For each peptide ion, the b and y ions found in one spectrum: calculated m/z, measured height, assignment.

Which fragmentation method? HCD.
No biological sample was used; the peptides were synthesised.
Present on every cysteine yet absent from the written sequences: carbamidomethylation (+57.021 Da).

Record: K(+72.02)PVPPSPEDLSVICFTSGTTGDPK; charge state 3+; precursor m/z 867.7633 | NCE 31
(147.113 37) (y1)
(244.166 100) (y2)
(298.176 4) (b2)
(397.245 24) (b3)
(416.214 2) (y4)
(510.256 14) (b9^2)
(517.262 8) (y5)
(610.314 11) (b11^2)
(675.331 44) (y7)
(678.382 15) (b6)
(863.411 33) (y9)
(904.477 19) (b8)
(963.979 3) (b17^2)
(1005.970 6) (y19^2)
(1010.479 35) (y10)
(1019.504 22) (b9)
(1132.589 12) (b10)
(1170.510 8) (y11)
(1219.620 7) (b11)
(1318.689 44) (b12)
(1431.773 3) (b13)

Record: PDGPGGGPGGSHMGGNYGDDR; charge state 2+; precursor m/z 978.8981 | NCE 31
(175.119 58) (y1)
(213.087 2) (b2)
(270.108 4) (b3)
(290.146 69) (y2)
(367.161 3) (b4)
(405.173 7) (y3)
(424.183 3) (b5)
(462.194 14) (y4)
(481.204 9) (b6)
(487.210 1) (b12^2)
(538.226 6) (b7)
(625.258 13) (y5)
(633.252 4) (y12^2)
(635.278 1) (b8)
(692.300 1) (b9)
(710.289 21) (y14^2)
(738.800 12) (y15^2)
(739.301 12) (y6)
(749.321 8) (b10)
(767.310 15) (y16^2)
(795.821 11) (y17^2)
(796.322 7) (y7)
(834.329 2) (b19^2)
(836.353 5) (b11)
(844.348 31) (y18^2)
(853.344 27) (y8)
(872.858 100) (y19^2)
(891.842 3) (b20^2)
(930.372 11) (y20^2)
(973.412 12) (b12)
(984.384 26) (y9)
(1104.453 9) (b13)
(1121.443 19) (y10)
(1161.474 2) (b14)
(1208.475 11) (y11)
(1218.496 1) (b15)
(1265.496 2) (y12)
(1322.518 7) (y13)
(1332.539 3) (b16)
(1419.571 24) (y14)
(1476.592 6) (y15)
(1533.614 6) (y16)
(1552.623 2) (b18)
(1590.635 2) (y17)
(1667.650 7) (b19)
(1744.709 1) (y19)
(1782.677 3) (b20)

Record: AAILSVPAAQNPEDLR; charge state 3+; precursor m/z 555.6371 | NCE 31
(143.081 24) (b2)
(175.119 100) (y1)
(256.166 30) (b3)
(288.203 51) (y2)
(315.166 31) (y5^2)
(372.188 15) (y6^2)
(403.230 12) (y3)
(456.282 12) (b5)
(532.273 7) (y4)
(555.781 97) (y10^2)
(605.315 13) (y11^2)
(629.325 54) (y5)
(723.440 3) (b8)
(743.368 37) (y6)
(942.464 17) (y8)
(1013.501 10) (y9)
(1110.554 16) (y10)

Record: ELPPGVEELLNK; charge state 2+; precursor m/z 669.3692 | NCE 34
(147.113 6) (y1)
(243.134 7) (b2)
(261.156 11) (y2)
(340.187 1) (b3)
(374.240 3) (y3)
(487.324 3) (y4)
(499.779 34) (y9^2)
(548.306 100) (y10^2)
(616.366 3) (y5)
(722.372 12) (b7)
(745.409 5) (y6)
(844.477 2) (y7)
(901.499 9) (y8)
(998.552 32) (y9)
(1077.583 1) (b10)
(1095.604 17) (y10)